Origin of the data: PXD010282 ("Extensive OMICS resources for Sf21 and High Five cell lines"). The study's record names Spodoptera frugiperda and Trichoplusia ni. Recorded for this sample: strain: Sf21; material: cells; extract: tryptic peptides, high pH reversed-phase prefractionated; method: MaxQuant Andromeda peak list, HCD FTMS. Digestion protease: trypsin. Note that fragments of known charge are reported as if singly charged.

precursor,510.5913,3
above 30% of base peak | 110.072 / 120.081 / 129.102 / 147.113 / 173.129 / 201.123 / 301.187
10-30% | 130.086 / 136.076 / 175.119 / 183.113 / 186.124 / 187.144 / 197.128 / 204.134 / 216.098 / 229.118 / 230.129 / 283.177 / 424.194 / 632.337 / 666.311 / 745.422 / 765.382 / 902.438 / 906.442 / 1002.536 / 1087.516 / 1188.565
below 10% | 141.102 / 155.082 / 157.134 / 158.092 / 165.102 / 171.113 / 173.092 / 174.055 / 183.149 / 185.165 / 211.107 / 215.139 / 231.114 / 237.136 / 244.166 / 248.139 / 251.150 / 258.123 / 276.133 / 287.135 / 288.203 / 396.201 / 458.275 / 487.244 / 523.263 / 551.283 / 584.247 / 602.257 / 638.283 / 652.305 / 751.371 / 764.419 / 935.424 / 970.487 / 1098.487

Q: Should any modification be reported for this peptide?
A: No modification to report.

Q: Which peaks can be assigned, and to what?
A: 147.11 = y1 +K | 204.13 = y2 +G | 301.19 = y3 +P | 551.28 = y5 +SY | 666.31 = y6 +D | 902.44 = y8 +HV | 487.24 = y9++ +A | 1087.52 = y10 +N | 1188.57 = y11 +T | 229.12 = b2 +LD | 129.10 = y1-H2O | 130.09 = y1-NH3 | 186.12 = y2-H2O | 283.18 = y3-H2O | 211.11 = b2-H2O | 201.12 = a2 | 765.38 = parent++ | 155.08 = internal-PG | 187.14 = internal-IT-CO | 197.13 = internal-IT-H2O | 215.14 = internal-IT | 216.10 = internal-TN | 237.14 = internal-HV | 287.14 = internal-TNA | 424.19 = internal-TNAH | 110.07 = H immonium | 136.08 = Y immonium

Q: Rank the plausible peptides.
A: LDITNAHVDSYPGK (prob. 99%)

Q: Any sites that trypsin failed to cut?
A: There are none.